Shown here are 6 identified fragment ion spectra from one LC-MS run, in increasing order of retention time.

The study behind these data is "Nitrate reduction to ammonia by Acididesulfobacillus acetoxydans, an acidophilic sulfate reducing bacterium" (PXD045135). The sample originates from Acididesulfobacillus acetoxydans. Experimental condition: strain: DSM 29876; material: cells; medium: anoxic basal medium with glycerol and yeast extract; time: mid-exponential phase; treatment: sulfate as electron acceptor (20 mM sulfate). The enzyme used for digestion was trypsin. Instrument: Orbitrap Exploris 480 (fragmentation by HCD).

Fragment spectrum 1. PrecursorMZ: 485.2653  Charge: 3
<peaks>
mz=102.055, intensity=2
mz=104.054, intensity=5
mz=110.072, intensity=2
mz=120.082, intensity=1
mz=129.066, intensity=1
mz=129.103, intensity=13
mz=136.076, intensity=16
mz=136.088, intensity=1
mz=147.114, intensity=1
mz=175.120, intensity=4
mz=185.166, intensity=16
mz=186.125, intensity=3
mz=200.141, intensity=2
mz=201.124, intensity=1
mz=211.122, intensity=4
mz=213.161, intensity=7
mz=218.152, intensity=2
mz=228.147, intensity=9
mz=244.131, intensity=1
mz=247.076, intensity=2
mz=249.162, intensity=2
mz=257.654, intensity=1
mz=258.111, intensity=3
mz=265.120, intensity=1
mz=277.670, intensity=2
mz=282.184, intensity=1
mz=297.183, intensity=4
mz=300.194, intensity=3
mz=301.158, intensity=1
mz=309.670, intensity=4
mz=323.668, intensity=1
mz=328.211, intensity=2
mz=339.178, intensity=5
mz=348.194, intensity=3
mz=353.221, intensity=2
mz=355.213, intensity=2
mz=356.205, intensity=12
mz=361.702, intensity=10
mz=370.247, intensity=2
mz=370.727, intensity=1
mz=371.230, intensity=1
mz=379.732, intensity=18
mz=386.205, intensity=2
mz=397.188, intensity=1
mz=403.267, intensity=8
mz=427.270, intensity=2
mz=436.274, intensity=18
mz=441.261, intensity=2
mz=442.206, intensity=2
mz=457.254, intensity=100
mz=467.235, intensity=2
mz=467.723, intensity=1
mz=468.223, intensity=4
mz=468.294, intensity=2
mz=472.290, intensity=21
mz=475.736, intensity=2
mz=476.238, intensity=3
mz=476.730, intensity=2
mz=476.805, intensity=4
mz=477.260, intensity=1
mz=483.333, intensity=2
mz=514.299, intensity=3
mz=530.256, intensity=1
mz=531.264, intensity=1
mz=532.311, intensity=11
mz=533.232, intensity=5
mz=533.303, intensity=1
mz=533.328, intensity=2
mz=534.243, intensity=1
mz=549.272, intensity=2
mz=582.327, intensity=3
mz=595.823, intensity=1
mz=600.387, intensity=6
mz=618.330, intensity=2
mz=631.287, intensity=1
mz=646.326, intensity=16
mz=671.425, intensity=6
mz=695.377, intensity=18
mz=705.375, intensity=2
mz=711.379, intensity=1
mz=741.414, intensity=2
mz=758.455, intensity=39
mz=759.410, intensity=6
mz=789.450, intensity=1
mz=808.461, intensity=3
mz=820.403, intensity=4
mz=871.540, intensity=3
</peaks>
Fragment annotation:
147.114 y1
218.152 y2
403.267 y4
532.311 y5
695.377 y6
348.194 y6++
808.461 y7
646.326 b6
323.668 b6++
759.410 b7
129.103 y1-H2O
200.141 y2-H2O
201.124 y2-NH3
514.299 y5-H2O
257.654 y5-H2O++
582.327 b6-CH4SO
618.330 a6
370.247 internal KGAL
386.205 internal EKGA
102.055 imm. E
104.054 imm. M
136.076 imm. Y
Assignment: M(ox)EKGALLYEGKAK 0.99
Apparently also in the isolation window: VLSAKPLSR, charge 2, m/z 485.81; its peaks: y1 175.120, b2 213.161, b3 300.194, b4 371.230, y4 472.290, y5 600.387, y6 671.425, y7 758.455, y8 871.540

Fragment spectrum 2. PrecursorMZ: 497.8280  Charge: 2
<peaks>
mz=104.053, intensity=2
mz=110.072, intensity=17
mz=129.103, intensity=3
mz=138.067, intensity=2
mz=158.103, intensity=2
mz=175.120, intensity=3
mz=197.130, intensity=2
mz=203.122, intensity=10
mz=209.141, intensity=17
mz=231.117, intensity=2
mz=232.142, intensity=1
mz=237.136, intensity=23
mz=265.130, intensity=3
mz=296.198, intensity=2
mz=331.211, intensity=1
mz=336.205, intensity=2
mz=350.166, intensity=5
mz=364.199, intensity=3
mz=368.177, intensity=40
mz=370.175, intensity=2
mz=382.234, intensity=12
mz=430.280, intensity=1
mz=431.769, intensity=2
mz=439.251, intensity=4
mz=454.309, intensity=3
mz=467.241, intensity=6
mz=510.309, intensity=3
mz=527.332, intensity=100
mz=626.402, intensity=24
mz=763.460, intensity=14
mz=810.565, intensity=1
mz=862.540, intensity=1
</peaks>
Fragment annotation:
810.565 y7
454.309 y8++
129.103 y1-H2O
Assignment: SPLIRIPAK 0.90
Apparently also in the isolation window: MVHVPVVGR, charge 2, m/z 497.29; its peaks: y1 175.120, b2 231.117, y2 232.142, y3 331.211, b3 368.177, y4 430.280, b4 467.241, y5 527.332, y6 626.402, y7 763.460

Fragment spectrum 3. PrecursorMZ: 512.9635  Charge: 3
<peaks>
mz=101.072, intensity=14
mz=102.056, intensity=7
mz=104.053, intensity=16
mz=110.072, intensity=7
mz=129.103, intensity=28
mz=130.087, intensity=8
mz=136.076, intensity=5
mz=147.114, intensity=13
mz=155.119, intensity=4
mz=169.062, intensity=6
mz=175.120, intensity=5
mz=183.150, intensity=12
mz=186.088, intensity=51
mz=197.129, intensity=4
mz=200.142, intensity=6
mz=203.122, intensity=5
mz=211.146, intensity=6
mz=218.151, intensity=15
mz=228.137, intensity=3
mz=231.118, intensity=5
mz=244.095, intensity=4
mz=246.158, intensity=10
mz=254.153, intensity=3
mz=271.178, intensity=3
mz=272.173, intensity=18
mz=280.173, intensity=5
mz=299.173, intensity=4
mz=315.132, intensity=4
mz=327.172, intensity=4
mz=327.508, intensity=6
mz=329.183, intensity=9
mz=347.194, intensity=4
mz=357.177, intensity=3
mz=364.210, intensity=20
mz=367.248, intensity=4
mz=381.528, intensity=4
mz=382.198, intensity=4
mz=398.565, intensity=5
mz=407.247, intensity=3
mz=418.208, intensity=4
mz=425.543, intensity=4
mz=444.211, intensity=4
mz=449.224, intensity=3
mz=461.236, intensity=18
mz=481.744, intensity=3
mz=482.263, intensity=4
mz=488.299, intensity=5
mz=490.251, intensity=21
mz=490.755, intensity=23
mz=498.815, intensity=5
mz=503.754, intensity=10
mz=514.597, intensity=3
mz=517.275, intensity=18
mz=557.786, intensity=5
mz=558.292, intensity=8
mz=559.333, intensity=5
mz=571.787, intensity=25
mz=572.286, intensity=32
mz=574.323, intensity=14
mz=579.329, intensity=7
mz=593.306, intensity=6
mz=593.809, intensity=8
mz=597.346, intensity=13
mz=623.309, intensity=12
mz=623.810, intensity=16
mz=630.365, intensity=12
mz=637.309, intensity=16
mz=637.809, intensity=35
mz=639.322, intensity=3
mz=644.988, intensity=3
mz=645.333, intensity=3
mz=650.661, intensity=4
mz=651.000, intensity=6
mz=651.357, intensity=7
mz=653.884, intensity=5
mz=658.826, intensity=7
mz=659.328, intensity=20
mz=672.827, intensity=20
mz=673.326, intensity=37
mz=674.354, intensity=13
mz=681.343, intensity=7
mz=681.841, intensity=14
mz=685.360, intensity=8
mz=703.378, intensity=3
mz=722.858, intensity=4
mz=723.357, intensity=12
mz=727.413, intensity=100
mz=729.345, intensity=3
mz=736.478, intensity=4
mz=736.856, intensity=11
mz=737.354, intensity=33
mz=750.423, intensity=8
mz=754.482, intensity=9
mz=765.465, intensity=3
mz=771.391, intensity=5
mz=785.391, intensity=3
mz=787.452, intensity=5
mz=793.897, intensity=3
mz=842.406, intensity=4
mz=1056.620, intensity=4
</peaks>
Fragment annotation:
147.114 y1
488.299 y4
559.333 y5
280.173 y5++
674.354 y6
787.452 y7
1056.620 y10
597.346 y11++
398.565 y11+++
653.884 y12++
231.118 b2
651.357 b6
750.423 b7
129.103 y1-H2O
130.087 y1-NH3
203.122 a2
101.072 imm. Q
104.053 imm. M
110.072 imm. H
Assignment: VMIHGLVLDAQGRK 0.90
Apparently also in the isolation window: PIRPDERDYMAQINEAK, charge 4, m/z 512.26; its peaks: b2 211.146, y2 218.151, y3 347.194, b3 367.248, y4 461.236, y5 574.323, b5 579.329

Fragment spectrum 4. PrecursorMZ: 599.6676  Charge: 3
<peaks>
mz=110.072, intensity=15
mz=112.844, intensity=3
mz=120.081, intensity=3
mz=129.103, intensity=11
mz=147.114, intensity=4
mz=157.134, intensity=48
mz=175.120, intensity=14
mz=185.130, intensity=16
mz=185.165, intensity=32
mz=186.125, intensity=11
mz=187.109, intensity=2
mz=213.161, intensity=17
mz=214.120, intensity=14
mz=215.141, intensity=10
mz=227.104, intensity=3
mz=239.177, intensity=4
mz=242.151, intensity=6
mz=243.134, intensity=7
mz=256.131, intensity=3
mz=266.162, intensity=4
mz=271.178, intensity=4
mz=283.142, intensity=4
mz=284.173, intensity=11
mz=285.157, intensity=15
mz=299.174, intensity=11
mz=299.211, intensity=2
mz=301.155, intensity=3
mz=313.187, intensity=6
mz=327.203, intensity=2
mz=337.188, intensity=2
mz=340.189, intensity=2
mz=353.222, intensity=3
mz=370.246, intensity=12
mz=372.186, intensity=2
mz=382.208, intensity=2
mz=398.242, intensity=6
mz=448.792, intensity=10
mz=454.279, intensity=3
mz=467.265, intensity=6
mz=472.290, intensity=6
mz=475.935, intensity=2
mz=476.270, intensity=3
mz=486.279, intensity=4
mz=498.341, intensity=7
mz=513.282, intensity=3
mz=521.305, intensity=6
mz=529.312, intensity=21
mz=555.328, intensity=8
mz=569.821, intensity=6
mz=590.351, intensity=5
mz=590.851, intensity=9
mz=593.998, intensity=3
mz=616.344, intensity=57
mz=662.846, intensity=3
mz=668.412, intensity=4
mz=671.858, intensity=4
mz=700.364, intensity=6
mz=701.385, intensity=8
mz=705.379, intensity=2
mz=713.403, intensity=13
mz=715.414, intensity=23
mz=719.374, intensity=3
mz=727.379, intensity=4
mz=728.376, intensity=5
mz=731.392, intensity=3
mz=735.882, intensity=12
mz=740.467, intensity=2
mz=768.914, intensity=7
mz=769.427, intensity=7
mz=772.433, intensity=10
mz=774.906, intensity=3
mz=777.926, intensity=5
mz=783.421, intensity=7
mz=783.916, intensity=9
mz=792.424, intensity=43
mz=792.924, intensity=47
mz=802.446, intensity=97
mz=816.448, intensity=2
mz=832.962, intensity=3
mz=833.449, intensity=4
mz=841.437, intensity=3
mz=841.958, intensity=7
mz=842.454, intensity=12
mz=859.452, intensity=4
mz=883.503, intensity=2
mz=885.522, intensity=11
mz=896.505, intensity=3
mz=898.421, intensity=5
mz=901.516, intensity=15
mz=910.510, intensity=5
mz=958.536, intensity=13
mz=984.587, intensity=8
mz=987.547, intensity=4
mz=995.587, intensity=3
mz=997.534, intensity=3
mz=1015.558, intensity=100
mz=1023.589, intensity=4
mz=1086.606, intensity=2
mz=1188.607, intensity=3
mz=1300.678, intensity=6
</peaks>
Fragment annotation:
147.114 y1
284.173 y2
454.279 y4
555.328 y5
668.412 y6
735.882 y13++
792.424 y14++
841.958 y15++
213.161 b2
896.505 b8
671.858 b12++
129.103 y1-H2O
266.162 y2-H2O
783.421 y14-H2O++
783.916 y14-NH3++
833.449 y15-NH3++
816.448 b15-H2O++
185.165 a2
110.072 imm. H
792.924 y14++ isotope
842.454 y15++ isotope
Assignment: LVLQDRGNMTLTGIHK picked at isotope +1 0.90
Apparently also in the isolation window: AIGGVSVSGPSIR, charge 2, m/z 600.34; its peaks: y1 175.120, b2 185.130, b3 242.151, b4 299.174, b5 398.242, y4 472.290, y5 529.312, y6 616.344, y7 715.414, y8 802.446, y9 901.516, y10 958.536, y11 1015.558

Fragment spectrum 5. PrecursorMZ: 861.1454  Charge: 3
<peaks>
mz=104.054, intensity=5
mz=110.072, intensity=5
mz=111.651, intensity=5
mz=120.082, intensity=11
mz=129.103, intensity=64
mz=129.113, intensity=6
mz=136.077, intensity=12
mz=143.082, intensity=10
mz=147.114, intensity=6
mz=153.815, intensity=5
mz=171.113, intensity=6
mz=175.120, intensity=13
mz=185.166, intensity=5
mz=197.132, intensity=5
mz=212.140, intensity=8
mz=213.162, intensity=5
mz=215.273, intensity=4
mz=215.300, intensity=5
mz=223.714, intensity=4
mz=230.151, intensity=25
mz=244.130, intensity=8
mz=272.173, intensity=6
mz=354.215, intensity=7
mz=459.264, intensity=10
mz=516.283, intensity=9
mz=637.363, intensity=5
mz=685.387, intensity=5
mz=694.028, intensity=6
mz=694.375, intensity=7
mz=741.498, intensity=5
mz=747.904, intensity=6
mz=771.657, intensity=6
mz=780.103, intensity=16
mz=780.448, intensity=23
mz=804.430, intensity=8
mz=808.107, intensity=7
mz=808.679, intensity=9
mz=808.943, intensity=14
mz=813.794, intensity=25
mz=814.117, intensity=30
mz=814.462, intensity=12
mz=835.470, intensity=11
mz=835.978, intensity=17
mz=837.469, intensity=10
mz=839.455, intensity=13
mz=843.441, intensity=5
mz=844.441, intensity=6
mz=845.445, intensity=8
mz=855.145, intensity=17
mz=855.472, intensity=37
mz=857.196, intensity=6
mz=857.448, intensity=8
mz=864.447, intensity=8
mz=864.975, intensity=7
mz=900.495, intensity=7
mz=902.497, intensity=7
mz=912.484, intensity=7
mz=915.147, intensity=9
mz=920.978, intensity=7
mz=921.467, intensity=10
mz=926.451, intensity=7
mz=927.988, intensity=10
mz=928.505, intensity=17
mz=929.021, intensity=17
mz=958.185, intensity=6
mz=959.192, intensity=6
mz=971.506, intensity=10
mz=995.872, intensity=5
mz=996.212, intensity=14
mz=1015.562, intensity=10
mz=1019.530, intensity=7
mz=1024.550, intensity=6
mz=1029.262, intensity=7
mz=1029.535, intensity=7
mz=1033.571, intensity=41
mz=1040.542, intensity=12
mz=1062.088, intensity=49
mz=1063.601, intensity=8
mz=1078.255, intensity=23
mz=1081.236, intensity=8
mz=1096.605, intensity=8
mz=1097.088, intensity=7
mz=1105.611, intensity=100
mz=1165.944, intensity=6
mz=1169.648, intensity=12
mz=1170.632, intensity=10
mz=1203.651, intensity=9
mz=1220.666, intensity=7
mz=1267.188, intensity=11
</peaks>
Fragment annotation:
175.120 y1
741.498 y6
1170.632 y10
835.470 y14++
928.505 y16++
1033.571 y18++
1062.088 y19++
1105.611 y20++
1169.648 y21++
780.103 y21+++
837.469 y23+++
143.082 b2
244.130 b3
459.264 b5
516.283 b6
912.484 b10
920.978 b18++
1024.550 y18-H2O++
1096.605 y20-H2O++
1097.088 y20-NH3++
354.215 b4-H2O
855.145 parent-H2O+++
855.472 parent-NH3+++
120.082 imm. F
129.113 imm. R
835.978 y14++ isotope
Assignment: AATKSGPLGEFRPVNAEDVLQILR 0.90

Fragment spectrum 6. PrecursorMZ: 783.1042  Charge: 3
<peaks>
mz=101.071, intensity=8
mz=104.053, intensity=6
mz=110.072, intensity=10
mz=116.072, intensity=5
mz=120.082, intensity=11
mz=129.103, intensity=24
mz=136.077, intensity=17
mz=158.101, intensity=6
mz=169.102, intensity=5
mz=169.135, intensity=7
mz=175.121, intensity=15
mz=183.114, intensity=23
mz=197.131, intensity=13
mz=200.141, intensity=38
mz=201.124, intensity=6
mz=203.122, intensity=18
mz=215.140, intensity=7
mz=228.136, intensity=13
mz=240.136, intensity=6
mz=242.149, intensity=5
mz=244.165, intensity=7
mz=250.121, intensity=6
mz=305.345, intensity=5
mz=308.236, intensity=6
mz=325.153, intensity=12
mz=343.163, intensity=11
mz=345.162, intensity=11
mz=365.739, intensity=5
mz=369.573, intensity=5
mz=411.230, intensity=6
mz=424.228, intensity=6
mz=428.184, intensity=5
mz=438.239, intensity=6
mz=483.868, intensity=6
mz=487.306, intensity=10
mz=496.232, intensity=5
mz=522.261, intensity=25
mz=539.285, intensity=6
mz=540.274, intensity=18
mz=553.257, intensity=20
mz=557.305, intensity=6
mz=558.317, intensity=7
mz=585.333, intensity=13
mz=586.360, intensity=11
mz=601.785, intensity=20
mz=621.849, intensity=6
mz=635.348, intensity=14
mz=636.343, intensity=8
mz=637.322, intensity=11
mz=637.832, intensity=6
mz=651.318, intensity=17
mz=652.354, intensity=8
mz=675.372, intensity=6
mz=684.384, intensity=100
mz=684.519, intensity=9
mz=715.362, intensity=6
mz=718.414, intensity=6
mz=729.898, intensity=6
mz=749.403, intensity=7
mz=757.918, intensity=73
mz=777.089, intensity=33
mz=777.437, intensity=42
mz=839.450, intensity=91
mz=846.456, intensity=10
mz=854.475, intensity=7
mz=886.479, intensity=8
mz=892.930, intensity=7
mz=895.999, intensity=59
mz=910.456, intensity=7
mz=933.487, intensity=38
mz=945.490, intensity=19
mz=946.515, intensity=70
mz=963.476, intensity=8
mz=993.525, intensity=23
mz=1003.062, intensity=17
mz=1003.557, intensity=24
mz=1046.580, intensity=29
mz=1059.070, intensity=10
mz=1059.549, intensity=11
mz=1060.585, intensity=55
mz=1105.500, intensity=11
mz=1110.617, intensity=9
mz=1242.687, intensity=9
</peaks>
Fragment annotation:
175.121 y1
585.333 y11++
684.384 y13++
757.918 y14++
839.450 y15++
895.999 y16++
946.515 y17++
1003.062 y18++
1060.585 y19++
228.136 b2
343.163 b3
558.317 y4-NH3
675.372 y13-H2O++
749.403 y14-NH3++
325.153 b3-H2O
438.239 b4-H2O
539.285 b5-H2O
540.274 b5-NH3
963.476 b8-NH3
1059.549 b9-H2O
101.071 a1
200.141 a2
777.089 parent-H2O+++
197.131 internal LT-H2O
215.140 internal LT
242.149 internal AGL
424.228 internal LYF
120.082 imm. F
136.077 imm. Y
1003.557 y18++ isotope
Assignment: QVDLTLYFPTPNAAGLAPFRR 0.90
Apparently also in the isolation window: MVNIAMHGHNPVLSEMVVAAAR, charge 3, m/z 783.06; its peaks: b3 345.162, y8 846.456, y9 933.487, b10 1105.500, y12 1242.687